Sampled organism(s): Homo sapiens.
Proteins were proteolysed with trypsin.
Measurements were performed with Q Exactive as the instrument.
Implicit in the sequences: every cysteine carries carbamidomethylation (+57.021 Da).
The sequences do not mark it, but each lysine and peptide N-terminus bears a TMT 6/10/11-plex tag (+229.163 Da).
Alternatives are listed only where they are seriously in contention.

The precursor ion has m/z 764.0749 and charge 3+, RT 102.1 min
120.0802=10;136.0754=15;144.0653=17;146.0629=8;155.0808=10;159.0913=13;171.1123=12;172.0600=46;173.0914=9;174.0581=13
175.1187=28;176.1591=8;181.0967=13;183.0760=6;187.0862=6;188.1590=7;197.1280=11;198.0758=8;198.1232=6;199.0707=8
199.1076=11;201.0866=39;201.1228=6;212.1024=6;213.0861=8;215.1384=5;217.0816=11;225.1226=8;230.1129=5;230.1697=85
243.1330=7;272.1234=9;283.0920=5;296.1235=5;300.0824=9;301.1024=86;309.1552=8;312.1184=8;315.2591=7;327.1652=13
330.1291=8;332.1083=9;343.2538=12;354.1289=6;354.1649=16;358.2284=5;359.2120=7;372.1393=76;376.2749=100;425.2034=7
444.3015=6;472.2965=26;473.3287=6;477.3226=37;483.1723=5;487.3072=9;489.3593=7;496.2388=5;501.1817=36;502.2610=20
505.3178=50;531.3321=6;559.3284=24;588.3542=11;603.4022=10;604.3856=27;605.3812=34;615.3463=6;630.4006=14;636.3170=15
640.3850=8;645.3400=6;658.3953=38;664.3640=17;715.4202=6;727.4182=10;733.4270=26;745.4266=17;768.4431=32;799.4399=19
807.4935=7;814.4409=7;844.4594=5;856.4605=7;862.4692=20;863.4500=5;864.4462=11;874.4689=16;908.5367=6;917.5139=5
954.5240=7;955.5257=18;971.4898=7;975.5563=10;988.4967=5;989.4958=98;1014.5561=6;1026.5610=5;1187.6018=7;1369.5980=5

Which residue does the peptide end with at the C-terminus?
Lysine (K).

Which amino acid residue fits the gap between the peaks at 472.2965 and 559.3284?
Measured gap 87.0319 versus residue mass 87.0320: a match to serine (S).

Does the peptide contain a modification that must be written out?
No, there is none to report.

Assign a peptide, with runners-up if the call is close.
LESVSEDPTQLEEVEK (0.99)

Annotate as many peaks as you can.
| m/z | ion |
|---|---|
| 376.2749 | y1 |
| 505.3178 | y2 |
| 604.3856 | y3 |
| 733.4270 | y4 |
| 862.4692 | y5 |
| 975.5563 | y6 |
| 343.2538 | b1 |
| 472.2965 | b2 |
| 559.3284 | b3 |
| 658.3953 | b4 |
| 745.4266 | b5 |
| 874.4689 | b6 |
| 989.4958 | b7 |
| 1187.6018 | b9 |
| 487.3072 | y2-H2O |
| 715.4202 | y4-H2O |
| 844.4594 | y5-H2O |
| 640.3850 | b4-H2O |
| 727.4182 | b5-H2O |
| 856.4605 | b6-H2O |
| 971.4898 | b7-H2O |
| 315.2591 | a1 |
| 444.3015 | a2 |
| 531.3321 | a3 |
| 630.4006 | a4 |
| 309.1552 | PTQ-H2O internal |
| 327.1652 | PTQ internal |
| 332.1083 | SED internal |
| 230.1697 | tag ion |